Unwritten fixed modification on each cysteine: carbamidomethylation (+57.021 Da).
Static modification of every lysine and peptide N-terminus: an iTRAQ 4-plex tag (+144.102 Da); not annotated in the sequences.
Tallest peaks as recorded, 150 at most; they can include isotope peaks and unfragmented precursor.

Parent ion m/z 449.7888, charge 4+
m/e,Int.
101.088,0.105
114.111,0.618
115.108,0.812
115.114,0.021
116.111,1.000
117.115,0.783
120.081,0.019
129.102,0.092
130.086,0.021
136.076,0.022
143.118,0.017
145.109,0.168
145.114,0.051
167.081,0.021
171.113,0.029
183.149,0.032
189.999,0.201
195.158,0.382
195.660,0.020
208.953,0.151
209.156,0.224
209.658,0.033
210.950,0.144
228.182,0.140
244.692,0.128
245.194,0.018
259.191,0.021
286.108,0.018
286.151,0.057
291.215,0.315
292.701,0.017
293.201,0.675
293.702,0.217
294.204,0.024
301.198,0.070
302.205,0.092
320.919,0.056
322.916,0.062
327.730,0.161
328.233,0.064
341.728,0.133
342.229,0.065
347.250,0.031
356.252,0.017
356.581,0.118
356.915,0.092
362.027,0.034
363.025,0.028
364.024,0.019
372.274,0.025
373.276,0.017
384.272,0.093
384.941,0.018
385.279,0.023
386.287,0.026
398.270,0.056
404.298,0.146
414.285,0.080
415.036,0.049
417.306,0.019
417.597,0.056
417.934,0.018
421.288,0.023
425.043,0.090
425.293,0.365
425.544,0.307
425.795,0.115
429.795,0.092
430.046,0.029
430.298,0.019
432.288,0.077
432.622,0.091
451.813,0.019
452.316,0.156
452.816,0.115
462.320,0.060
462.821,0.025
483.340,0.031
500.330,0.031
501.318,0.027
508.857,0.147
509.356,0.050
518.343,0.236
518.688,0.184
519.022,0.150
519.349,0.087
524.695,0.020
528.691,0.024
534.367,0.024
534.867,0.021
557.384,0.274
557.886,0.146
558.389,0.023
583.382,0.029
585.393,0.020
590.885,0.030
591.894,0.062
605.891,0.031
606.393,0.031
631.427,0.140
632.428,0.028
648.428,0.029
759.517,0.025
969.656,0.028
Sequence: KVS(ph)PIKINLK (99%)
Matched intensity: 66% | Measured neutral mass: 1795.126 Da | Order not shown by the fragments: V2-S3
What each peak is:
- 114.111: reporter ion
- 115.108: reporter ion
- 115.114: reporter ion
- 116.111: reporter ion
- 117.115: reporter ion
- 145.109: tag ion
- 209.156: b1++
- 209.658: b1++ isotope
- 291.215: y1+
- 293.201: b3-H3PO4++
- 293.702: b3-H3PO4++ isotope
- 294.204: b3-H3PO4++ 2nd isotope
- 341.728: b4-H3PO4++
- 342.229: b4-H3PO4++ isotope
- 386.287: y2-H2O+
- 398.270: b5-H3PO4++
- 404.298: y2+
- 417.306: b1+
- 425.293: precursor-H3PO4++++
- 425.544: precursor-H3PO4++++ isotope
- 425.795: precursor-H3PO4++++ 2nd isotope
- 452.316: y5++
- 452.816: y5++ isotope
- 483.340: int. PIK
- 500.330: y3-H2O+
- 501.318: y3-NH3+
- 508.857: y6++
- 509.356: y6++ isotope
- 518.343: y3+
- 519.349: y3+ isotope
- 534.367: b6-H3PO4++
- 534.867: b6-H3PO4++ isotope
- 557.384: y7++
- 557.886: y7++ isotope
- 558.389: y7++ 2nd isotope
- 585.393: b3-H3PO4+
- 591.894: y8-H3PO4++
- 631.427: y4+
- 632.428: y4+ isotope

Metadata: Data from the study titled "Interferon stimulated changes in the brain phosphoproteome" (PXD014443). This sample is of Mus musculus origin. The sample: material: primary astrocytes; extract: singly phosphorylated peptides; fraction: 2. Protein cleavage by trypsin. The experiment used Q Exactive as its mass spectrometer.